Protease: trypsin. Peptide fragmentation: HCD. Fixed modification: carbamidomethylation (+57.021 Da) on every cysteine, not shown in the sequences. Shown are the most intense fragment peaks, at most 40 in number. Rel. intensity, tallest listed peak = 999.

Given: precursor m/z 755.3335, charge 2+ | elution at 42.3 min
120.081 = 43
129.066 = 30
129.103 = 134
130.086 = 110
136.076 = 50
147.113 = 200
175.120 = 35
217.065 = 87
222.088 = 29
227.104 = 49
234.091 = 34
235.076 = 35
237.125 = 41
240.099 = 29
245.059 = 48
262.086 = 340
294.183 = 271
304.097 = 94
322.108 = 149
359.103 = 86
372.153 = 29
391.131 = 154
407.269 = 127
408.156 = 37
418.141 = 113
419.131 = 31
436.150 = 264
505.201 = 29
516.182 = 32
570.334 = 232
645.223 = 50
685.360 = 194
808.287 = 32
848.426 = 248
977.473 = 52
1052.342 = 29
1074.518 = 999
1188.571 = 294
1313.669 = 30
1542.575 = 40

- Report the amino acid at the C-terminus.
  K, that is, lysine.

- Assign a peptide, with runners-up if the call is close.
  SSM(ox)NPEYDYLFK, very strong, 99%

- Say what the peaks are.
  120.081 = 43 Imm-F
129.066 = 30 ?
129.103 = 134 y1-H2O
130.086 = 110 y1-NH3
136.076 = 50 Imm-Y
147.113 = 200 y1
175.120 = 35 ?
217.065 = 87 int. SM(ox)-H2O
222.088 = 29 ?
227.104 = 49 int. PE
234.091 = 34 int. M(ox)N-CO
235.076 = 35 int. SM(ox)
237.125 = 41 ?
240.099 = 29 ?
245.059 = 48 ?
262.086 = 340 int. M(ox)N
294.183 = 271 y2
304.097 = 94 b3-H2O
322.108 = 149 b3
359.103 = 86 ?
372.153 = 29 b4-CH4SO
391.131 = 154 ?
407.269 = 127 y3
408.156 = 37 a4
418.141 = 113 b4-H2O
419.131 = 31 b4-NH3
436.150 = 264 b4
505.201 = 29 ?
516.182 = 32 b5-NH3
570.334 = 232 y4
645.223 = 50 b6-NH3
685.360 = 194 y5
808.287 = 32 b7-NH3
848.426 = 248 y6
977.473 = 52 y7
1052.342 = 29 ?
1074.518 = 999 y8
1188.571 = 294 y9
1313.669 = 30 ?
1542.575 = 40 ?